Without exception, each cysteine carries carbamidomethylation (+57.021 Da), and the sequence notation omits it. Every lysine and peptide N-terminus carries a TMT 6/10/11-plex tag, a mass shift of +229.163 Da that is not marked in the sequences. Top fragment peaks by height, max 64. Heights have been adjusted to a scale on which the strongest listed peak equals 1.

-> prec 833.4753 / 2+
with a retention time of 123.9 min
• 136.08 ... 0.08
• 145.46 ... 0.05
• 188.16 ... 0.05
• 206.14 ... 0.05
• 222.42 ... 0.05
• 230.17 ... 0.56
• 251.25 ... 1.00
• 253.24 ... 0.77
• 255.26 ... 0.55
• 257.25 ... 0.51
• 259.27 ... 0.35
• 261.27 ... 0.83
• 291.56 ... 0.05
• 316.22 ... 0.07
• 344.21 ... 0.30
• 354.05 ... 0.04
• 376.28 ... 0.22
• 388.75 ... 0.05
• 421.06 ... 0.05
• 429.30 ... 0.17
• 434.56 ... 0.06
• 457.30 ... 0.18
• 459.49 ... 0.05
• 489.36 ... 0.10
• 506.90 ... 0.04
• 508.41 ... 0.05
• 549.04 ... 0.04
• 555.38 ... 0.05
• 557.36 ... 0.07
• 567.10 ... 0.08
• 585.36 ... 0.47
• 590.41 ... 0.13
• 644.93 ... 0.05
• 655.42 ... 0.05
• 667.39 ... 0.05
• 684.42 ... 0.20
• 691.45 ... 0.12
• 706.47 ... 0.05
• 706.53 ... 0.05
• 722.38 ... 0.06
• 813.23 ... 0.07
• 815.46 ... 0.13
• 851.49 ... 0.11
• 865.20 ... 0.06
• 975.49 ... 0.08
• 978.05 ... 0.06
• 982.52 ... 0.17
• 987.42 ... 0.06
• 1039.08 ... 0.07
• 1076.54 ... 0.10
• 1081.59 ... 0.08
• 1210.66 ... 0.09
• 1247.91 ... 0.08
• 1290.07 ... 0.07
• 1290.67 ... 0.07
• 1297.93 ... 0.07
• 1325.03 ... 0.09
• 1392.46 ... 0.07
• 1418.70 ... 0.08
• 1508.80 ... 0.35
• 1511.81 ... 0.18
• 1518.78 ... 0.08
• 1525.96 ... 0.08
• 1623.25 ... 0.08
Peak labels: whole tag 230.17, a1 316.22, b1 344.21, y1 376.28, a2 429.30, b2 457.30, y2 489.36, a3 557.36, b3 585.36, y3 590.41, b4-NH3 667.39, b4 684.42, y4 691.45, b5 815.46, y5 851.49, b6 975.49, y6 982.52, b7 1076.54, y7 1081.59, b9 1290.67
Assignment: NIQVMCTTLK, probability 0.99
Formula: C66[13C]8H130N16[15N]2O20S2
Matched intensity: 34%
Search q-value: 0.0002
From protein: Uncharacterized protein (MGAL_10B018108, A0A8B6ES13)
Species: Mytilus galloprovincialis
Residues whose order the peaks leave open: none

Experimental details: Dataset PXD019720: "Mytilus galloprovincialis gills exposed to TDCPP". The biological material was derived from Mytilus galloprovincialis. Experimental condition: run type: fraction series; material: gills; mixed conditions: control, solvent control (acetone) and TDCPP 10 µg/L at 7 and 28 days; extract: high pH reversed-phase peptide fraction; fraction: fraction 7. The protease here was trypsin. The instrument in this experiment was LTQ Orbitrap Elite.